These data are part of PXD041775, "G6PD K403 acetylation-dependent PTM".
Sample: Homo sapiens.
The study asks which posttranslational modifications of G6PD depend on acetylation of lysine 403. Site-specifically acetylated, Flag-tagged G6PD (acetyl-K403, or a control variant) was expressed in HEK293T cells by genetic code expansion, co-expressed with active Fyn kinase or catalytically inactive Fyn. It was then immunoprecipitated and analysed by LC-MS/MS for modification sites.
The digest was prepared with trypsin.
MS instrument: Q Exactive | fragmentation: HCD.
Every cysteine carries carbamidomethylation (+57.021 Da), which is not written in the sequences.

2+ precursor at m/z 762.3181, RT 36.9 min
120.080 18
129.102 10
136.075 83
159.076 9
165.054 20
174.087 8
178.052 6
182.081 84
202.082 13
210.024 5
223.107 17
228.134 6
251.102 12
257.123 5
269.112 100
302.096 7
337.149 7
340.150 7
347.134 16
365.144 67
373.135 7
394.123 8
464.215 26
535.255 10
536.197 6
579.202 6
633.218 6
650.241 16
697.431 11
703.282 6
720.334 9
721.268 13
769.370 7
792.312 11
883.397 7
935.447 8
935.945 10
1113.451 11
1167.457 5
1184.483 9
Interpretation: NSYVAGQYDDAASY (almost certain, 99%)
Modifications: none
Elemental formula: C66H90N16O26
Theoretical neutral mass: 1522.6212 Da
Matched intensity: 75%
Cleavages seen: 10 of 13
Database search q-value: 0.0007
Protein match: Glucose-6-phosphate 1-dehydrogenase (G6PD, P11413)
Organism: Homo sapiens
Observed mass: 1522.622 Da
Assignments: 269.112 = y2, 182.081 = y1, 136.075 = Y immonium, 365.144 = b3, 464.215 = b4, 347.134 = b3-H2O, 202.082 = b2, 251.102 = y2-H2O, 1113.451 = b10, 535.255 = b5, 1184.483 = b11, 159.076 = AS internal, 720.334 = b7, 394.123 = YDD internal, 174.087 = a2, 340.150 = y3, 302.096 = DDA internal, 373.135 = DDAA internal, 883.397 = b8, 337.149 = a3, 228.134 = VAG internal, 257.123 = AGQ internal, 1167.457 = b11-NH3